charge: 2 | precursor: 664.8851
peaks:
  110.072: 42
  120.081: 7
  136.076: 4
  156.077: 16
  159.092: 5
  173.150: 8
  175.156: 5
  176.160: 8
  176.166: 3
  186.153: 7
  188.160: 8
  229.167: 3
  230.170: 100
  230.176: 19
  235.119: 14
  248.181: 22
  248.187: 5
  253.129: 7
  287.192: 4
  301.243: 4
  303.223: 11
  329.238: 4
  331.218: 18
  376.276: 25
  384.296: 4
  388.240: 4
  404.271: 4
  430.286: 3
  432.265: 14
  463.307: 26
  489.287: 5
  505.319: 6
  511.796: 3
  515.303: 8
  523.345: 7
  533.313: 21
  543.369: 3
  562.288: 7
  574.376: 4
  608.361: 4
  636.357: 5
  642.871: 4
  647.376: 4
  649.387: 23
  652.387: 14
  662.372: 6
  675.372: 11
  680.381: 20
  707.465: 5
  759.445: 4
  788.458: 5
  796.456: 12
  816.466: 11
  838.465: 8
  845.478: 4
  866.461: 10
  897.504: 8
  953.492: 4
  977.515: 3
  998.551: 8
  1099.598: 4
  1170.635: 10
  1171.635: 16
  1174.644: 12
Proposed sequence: (tmt)-TTTFWSK(tmt) (near certain)
PTMs: a TMT 6/10/11-plex tag on the N-terminus and a TMT 6/10/11-plex tag on K7; Formula: C57[13C]8H99N11[15N]2O16; Mass error: +1.1 ppm; Explained intensity: 53%; Cleavages seen: 6 of 6; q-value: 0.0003; Protein's organism: Homo sapiens; Order not fixed by the main ion series: none
Assigned peaks: imm(F) (120.081), imm(W) (159.092), whole tag (230.170), a1 (303.223), b1 (331.218), y1 (376.276), a2 (404.271), b2 (432.265), y2 (463.307), a3 (505.319), b3-H2O (515.303), b3 (533.313), y3 (649.387), a4 (652.387), b4-H2O (662.372), b4 (680.381), y4 (796.456), a5 (838.465), b5 (866.461), y5 (897.504), b6 (953.492), y6 (998.551)

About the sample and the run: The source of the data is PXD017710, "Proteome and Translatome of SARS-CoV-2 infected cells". The sample was sourced from Homo sapiens. Proteins were digested with trypsin. For these measurements the instrument was Q Exactive HF and fragmentation was done by HCD.